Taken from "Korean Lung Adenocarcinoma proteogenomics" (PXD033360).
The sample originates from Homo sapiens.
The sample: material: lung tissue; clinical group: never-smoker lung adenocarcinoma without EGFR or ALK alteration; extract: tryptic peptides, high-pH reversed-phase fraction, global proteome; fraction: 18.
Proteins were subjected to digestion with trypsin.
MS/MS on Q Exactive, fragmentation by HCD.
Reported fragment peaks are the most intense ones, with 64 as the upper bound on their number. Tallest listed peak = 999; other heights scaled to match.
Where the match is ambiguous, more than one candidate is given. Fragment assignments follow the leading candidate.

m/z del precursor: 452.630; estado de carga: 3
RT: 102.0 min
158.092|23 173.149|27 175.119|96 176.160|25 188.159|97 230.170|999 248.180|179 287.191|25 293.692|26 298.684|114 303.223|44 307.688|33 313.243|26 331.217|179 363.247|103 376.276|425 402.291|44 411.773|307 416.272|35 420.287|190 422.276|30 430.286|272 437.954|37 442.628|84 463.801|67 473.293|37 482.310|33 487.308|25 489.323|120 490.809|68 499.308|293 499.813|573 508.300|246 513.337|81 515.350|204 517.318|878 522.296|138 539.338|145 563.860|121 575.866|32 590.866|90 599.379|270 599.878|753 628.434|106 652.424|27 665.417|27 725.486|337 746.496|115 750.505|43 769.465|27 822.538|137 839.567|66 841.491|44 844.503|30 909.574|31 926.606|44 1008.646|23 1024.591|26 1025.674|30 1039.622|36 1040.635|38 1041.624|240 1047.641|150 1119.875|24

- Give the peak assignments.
  intact tag (230.170); a1 (303.223); b1 (331.217); y4-NH3++ (363.247); y1 (376.276); a2 (402.291); y5-NH3++ (411.773); y5++ (420.287); b2 (430.286); y6++ (463.801); a3 (489.323); b7++ (490.809); b3-H2O (499.308); y7++ (513.337); y2-NH3 (515.350); b3 (517.318); y3-NH3 (628.434); y4-NH3 (725.486); y5-NH3 (822.538); y5 (839.567); y6-NH3 (909.574); y6 (926.606); y7-NH3 (1008.646); y7 (1025.674)

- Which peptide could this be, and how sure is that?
  [TMT6plex]-TVSPPIRK[TMT6plex]
Confidence in the match: high

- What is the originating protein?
  LIM domain and actin-binding protein 1 (LIMA1, Q9UHB6), residues 607 to 614.

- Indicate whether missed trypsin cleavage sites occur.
  Number missed: 1, directly after R7.

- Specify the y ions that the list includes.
  y1, y5, y6 and y7.